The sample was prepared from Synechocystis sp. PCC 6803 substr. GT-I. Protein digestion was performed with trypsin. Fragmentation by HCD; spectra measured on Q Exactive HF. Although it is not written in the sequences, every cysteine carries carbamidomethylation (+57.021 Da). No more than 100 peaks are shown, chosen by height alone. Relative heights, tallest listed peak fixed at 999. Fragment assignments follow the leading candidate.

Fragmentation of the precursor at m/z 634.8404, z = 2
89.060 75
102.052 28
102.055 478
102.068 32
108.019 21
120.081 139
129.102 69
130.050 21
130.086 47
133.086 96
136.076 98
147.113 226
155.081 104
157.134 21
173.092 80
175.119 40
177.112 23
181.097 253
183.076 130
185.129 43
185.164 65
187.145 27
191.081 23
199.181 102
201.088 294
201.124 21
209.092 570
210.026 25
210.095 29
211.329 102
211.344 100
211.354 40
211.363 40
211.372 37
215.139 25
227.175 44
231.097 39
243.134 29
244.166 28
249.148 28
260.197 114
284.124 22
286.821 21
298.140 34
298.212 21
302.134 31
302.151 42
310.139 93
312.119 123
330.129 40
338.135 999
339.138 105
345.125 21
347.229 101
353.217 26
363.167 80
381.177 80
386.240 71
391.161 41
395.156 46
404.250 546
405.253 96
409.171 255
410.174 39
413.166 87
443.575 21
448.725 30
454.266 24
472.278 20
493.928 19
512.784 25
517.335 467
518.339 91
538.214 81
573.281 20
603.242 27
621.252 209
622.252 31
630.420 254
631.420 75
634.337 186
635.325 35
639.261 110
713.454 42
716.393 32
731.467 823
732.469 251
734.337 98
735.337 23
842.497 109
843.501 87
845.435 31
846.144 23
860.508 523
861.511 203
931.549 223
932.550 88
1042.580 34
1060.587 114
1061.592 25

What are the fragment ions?
147.113 is y1 +K, 260.197 is y2 +I, 347.229 is y3 +S, 404.250 is y4 +G, 517.335 is y5 +L, 630.420 is y6 +L, 731.467 is y7 +T, 860.508 is y8 +E, 931.549 is y9 +A, 1060.587 is y10 +E, 209.092 is b2 +(pyro)-QP, 338.135 is b3 +E, 409.171 is b4 +A, 538.214 is b5 +E, 639.261 is b6 +T, 129.102 is y1-H2O, 130.086 is y1-NH3, 386.240 is y4-H2O, 713.454 is y7-H2O, 842.497 is y8-H2O, 1042.580 is y10-H2O, 191.081 is b2-H2O, 391.161 is b4-H2O, 621.252 is b6-H2O, 734.337 is b7-H2O, 181.097 is a2, 310.139 is a3, 381.177 is a4, 173.092 is EA-CO internal, 183.076 is EA-H2O internal, 187.145 is TL-CO internal, 199.181 is LL-CO internal, 201.088 is EA internal, 201.124 is SI internal, 215.139 is TL internal, 227.175 is LL internal, 231.097 is ET internal, 284.124 is AET-H2O internal, 298.140 is PEA internal, 302.134 is AET internal, 312.119 is EAE-H2O internal, 330.129 is EAE internal, 102.055 is immonium E, 210.095 is b2 isotope, 339.138 is b3 isotope, 405.253 is y4 isotope, 410.174 is b4 isotope, 518.339 is y5 isotope, 622.252 is b6-H2O isotope, 631.420 is y6 isotope, 732.469 is y7 isotope, 735.337 is b7-H2O isotope, 843.501 is y8-H2O isotope, 861.511 is y8 isotope, 932.550 is y9 isotope, 1061.592 is y10 isotope

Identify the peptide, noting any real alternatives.
(pyro)-QPEAETLLGSIK
Reliability: firm

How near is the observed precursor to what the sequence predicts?
Calculated m/z: 634.8403; error: +0.2 ppm.

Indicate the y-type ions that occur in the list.
y1, y2, y3, y4, y5, y6, y7, y8, y9 and y10.

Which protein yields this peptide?
Putative thylakoid lumen peptidyl-prolyl cis-trans isomerase sll0408 (sll0408, Q55118), residues 123 to 134.

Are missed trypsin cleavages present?
None present.